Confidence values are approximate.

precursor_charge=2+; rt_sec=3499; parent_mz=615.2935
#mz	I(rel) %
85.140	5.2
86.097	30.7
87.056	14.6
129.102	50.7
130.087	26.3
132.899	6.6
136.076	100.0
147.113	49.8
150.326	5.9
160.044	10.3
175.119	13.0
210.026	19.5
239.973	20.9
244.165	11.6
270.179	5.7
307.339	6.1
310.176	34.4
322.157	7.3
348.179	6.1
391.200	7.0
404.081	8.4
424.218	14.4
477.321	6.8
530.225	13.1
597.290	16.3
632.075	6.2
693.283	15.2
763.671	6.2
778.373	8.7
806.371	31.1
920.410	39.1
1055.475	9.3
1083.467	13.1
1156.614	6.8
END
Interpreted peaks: 86.097 (imm. L/I) | 87.056 (imm. N) | 129.102 (y1-18) | 130.087 (y1-17) | 136.076 (imm. Y) | 147.113 (y1) | 310.176 (y2) | 391.200 (int(YLN)) | 424.218 (y3) | 530.225 (b4) | 693.283 (b5) | 778.373 (a6) | 806.371 (b6) | 920.410 (b7) | 1055.475 (a8) | 1083.467 (b8)
What it could be:
1. EREDYLNYK | 0.99
Modified residues: none | Theoretical neutral mass: 1228.5724 Da | Matched intensity: 73% | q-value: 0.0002 | Order taken from the database: E1-D4

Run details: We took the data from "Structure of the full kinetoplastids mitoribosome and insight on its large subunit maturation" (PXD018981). The study covers Leishmania tarentolae and Trypanosoma cruzi cruzi. The peptides result from digestion with trypsin. The spectra were recorded on Q Exactive.